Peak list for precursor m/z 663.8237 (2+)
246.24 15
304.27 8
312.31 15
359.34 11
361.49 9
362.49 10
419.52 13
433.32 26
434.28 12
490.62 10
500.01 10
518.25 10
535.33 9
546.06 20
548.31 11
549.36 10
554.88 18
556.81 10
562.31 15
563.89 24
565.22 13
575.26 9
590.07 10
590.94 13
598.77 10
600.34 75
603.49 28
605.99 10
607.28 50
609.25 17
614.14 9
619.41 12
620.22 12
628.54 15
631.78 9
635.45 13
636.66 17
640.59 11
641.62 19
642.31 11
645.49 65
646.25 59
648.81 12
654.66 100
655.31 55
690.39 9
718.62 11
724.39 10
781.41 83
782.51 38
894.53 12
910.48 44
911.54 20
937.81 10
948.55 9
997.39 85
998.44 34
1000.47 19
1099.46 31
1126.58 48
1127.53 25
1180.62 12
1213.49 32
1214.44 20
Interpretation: ISESEGDSYIVK (prob. 0.99)
Mods: none
Theoretical neutral mass: 1325.6351 Da
Precursor error: -1.7 ppm
Matched intensity: 47%
Backbone bonds with an ion: 10 of 11
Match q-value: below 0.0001
Matched peaks: 246.24 = y2 | 359.34 = y3 | 609.25 = y5 | 724.39 = y6 | 781.41 = y7 | 910.48 = y8 | 997.39 = y9 | 1126.58 = y10 | 563.89 = y10++ | 1213.49 = y11 | 607.28 = y11++ | 546.06 = b5 | 1180.62 = b11 | 518.25 = a5 | 654.66 = parent-H2O++ | 782.51 = y7 M+1 | 911.54 = y8 M+1 | 998.44 = y9 M+1 | 1127.53 = y10 M+1 | 1214.44 = y11 M+1

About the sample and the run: The study's record names Bathymodiolus thermophilus and Bathymodiolus azoricus. Recorded for this sample: material: gill tissue. The proteins were cleaved with trypsin. Fragment masses are of low resolution, good to about 0.5 m/z.